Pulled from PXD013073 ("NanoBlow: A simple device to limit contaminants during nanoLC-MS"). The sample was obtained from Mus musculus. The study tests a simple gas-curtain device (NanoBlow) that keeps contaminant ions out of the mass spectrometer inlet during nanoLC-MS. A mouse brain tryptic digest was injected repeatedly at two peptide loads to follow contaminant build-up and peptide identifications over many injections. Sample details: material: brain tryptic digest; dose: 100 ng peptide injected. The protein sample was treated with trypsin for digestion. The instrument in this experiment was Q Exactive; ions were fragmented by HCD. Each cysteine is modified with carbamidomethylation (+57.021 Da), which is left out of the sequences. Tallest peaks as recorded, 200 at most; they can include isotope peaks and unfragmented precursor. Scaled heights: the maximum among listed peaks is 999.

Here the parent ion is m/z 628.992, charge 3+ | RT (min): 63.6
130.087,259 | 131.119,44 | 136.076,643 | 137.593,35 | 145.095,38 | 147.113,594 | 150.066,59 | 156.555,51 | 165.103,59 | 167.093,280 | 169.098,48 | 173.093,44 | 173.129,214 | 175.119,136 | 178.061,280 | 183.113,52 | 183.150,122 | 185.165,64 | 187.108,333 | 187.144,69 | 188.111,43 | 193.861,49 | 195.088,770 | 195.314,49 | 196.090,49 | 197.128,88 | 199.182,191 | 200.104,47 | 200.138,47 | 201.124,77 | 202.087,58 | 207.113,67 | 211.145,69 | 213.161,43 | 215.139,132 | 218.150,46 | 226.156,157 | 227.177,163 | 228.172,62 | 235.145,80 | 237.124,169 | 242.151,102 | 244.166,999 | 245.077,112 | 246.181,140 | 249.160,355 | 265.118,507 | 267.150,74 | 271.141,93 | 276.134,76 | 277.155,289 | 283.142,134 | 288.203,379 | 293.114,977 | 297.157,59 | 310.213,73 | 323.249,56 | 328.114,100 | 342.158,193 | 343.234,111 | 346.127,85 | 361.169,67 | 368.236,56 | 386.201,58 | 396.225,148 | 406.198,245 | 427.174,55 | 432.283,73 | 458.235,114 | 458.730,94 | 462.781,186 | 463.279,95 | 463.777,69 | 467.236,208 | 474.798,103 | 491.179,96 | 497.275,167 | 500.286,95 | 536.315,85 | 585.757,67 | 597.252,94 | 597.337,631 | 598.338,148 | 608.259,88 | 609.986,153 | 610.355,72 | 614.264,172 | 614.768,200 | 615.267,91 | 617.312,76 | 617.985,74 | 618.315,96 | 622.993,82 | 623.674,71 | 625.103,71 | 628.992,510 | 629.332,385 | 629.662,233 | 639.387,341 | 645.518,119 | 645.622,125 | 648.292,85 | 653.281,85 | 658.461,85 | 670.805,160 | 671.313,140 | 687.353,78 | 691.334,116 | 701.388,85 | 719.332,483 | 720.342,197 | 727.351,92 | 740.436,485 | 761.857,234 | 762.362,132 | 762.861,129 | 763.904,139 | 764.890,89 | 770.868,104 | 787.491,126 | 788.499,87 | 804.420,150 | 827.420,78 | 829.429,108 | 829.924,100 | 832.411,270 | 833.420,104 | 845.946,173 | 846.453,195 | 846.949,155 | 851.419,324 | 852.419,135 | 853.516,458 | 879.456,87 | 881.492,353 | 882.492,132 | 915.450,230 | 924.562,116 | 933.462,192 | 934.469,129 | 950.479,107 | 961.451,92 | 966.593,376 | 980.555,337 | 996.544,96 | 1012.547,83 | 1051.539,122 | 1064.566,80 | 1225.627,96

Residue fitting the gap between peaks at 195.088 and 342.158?
The distance between the peaks is 147.070, which fits the residue mass of phenylalanine (F), 147.068.

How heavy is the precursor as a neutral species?
Subtract 1.00728 from the m/z and multiply the result by 3: 1883.954 Da.

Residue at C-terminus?
K = lysine.

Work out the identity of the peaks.
195.088 [b2]; 147.113 [y1]; 628.992 [parent+++]; 629.332 [parent+++ isotope]; 167.093 [a2]; 130.087 [y1-NH3]; 761.857 [b13-H2O++]; 629.662 [parent+++ 2nd isotope]; 173.129 [y3++]; 614.768 [b10++ isotope]; 846.453 [y14++ isotope]; 342.158 [b3]; 462.781 [y8++]; 845.946 [y14++]; 614.264 [b10++]; 670.805 [b11++]; 846.949 [y14++ 2nd isotope]; 609.986 [y15+++]; 671.313 [b11++ isotope]; 246.181 [y2]; 763.904 [y13-NH3++]; 762.362 [b13-H2O++ isotope]; 762.861 [b13-H2O++ 2nd isotope]; 787.491 [y7]; 924.562 [y8]; 770.868 [b13++]; 463.279 [y8++ isotope]; 727.351 [b12++]; 615.267 [b10++ 2nd isotope]; 788.499 [y7 isotope]; 536.315 [y9++]; 622.993 [parent-H2O+++]; 432.283 [y4]; 463.777 [y8++ 2nd isotope]; 228.172 [y2-H2O]; 196.090 [b2 isotope]

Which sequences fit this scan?
GHFQNTEFHELISVVK [99%]